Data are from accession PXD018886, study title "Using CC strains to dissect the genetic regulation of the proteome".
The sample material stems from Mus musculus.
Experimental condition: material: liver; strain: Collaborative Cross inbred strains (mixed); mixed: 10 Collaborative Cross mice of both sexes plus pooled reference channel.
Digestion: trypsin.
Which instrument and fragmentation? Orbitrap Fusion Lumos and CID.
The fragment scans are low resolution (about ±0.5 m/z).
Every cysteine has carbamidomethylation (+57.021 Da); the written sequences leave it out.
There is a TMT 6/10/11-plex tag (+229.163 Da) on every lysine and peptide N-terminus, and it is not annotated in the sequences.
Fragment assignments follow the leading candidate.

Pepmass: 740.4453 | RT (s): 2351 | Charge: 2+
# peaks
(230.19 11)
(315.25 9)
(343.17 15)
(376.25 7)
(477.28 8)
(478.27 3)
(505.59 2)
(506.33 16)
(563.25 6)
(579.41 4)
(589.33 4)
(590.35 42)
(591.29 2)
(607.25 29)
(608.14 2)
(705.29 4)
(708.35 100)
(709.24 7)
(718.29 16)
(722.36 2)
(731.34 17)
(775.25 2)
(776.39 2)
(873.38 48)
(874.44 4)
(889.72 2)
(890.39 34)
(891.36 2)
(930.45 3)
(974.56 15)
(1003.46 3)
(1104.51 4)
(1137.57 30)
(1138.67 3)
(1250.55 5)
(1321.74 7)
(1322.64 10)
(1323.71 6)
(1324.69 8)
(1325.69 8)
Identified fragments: y1 +K = 376.25 | y2 +T = 477.28 | y3 +L = 590.35 | y4 +D = 705.29 | y5 +A = 776.39 | y6 +P = 873.38 | y7 +T = 974.56 | y8 +Y = 1137.57 | b1 +I = 343.17 | b2 +Y = 506.33 | b3 +T = 607.25 | b6 +PAD = 890.39 | b7 +L = 1003.46 | b8 +T = 1104.51 | b3-H2O = 589.33 | a1 = 315.25 | a3 = 579.41 | precursor-H2O++ = 731.34 | y3 13C = 591.29 | b3 13C = 608.14 | y6 13C = 874.44 | b6 13C = 891.36 | y8 13C = 1138.67
Top candidate: IYTPADLTK, 99%
Modifications: only the fixed ones; Molecular formula: C63[13C]8H116N12[15N]2O19; Precursor error: +0.7 ppm; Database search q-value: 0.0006; Specificity: one end was not made by the enzyme; Order not fixed by the main ion series: none